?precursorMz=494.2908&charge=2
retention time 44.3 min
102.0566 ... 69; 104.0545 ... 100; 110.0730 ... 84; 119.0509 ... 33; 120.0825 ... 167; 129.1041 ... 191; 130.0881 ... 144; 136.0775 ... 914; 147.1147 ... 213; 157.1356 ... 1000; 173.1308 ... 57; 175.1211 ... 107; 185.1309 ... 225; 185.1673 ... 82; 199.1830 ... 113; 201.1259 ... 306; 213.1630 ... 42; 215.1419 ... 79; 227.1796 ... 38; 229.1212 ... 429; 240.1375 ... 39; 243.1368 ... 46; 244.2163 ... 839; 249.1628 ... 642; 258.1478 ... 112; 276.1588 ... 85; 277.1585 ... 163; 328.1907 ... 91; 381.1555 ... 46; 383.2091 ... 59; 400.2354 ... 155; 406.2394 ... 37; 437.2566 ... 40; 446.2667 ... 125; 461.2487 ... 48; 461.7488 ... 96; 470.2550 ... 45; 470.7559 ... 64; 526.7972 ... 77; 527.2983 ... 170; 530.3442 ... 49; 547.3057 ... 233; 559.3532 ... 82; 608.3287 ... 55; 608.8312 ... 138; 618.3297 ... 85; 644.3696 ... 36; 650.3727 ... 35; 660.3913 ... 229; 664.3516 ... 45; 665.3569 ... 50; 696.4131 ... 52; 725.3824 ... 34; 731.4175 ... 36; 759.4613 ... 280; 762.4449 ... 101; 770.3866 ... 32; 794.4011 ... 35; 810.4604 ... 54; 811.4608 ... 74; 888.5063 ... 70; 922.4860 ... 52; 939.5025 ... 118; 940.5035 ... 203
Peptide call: VEVIFPQR [99%]
PTMs: none
Error: +12.3 ppm
Explained intensity: 23%
Bond coverage: 6 of 7
Taxon: Carnobacterium maltaromaticum
Residues the ladder does not order: P6-Q7
Peak annotations:
y1	175.1211
y3	400.2354
y4	547.3057
y5	660.3913
y6	759.4613
y7	888.5063
b2	229.1212
b3	328.1907
y3-NH3	383.2091
a2	201.1259
imm(E)	102.0566
imm(F)	120.0825

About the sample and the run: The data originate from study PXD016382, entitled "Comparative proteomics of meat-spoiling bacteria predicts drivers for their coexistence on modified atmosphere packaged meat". The sample: material: bacterial cells; medium: meat simulation medium; time: exponential growth phase. Peptides were produced with trypsin as the protease. Spectra from Q Exactive HF-X, fragmentation method HCD.